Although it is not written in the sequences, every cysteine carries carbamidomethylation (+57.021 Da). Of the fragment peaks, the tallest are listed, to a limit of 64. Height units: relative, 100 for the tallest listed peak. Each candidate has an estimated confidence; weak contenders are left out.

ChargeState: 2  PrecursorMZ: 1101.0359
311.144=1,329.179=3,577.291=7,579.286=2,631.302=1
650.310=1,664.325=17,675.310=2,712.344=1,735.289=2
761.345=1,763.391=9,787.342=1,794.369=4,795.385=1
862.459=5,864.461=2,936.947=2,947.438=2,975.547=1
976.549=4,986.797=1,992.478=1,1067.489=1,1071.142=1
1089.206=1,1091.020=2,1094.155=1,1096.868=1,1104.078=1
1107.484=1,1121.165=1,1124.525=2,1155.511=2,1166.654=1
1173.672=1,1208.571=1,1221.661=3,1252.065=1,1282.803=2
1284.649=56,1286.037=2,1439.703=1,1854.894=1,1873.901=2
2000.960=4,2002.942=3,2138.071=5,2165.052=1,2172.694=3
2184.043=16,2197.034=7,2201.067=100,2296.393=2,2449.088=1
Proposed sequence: SLQYSNTGDM(+15.99)ILVVSGSSQAK - 90%
Mods: oxidation on M10
Theoretical neutral mass: 2200.0682 Da
Explained intensity: 52%
Source protein: WD repeat-containing protein 70 (Wdr70, Q3TWF6)
Protein's organism: Mus musculus
Order not shown by the fragments: S1-L2, Y4-S5, N6-T7, G8-I11, G16-K21
Marked peaks: 329.179 (b3), 577.291 (y6), 579.286 (b5), 664.325 (y7), 675.310 (b6-H2O), 763.391 (y8), 794.369 (b7), 862.459 (y9), 936.947 (y18++), 975.547 (y10), 992.478 (y19-NH3++), 1854.894 (y18-H2O), 2000.960 (y19), 2201.067 (p)

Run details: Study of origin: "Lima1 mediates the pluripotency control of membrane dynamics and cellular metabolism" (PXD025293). Sample species: Mus musculus. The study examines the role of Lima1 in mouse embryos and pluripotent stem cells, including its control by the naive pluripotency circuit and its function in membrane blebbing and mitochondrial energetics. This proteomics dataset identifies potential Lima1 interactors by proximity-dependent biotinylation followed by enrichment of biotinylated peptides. Proteolysis was carried out with trypsin. Instrument: timsTOF Pro. Charge deconvolution was applied to those fragments whose charge was readable.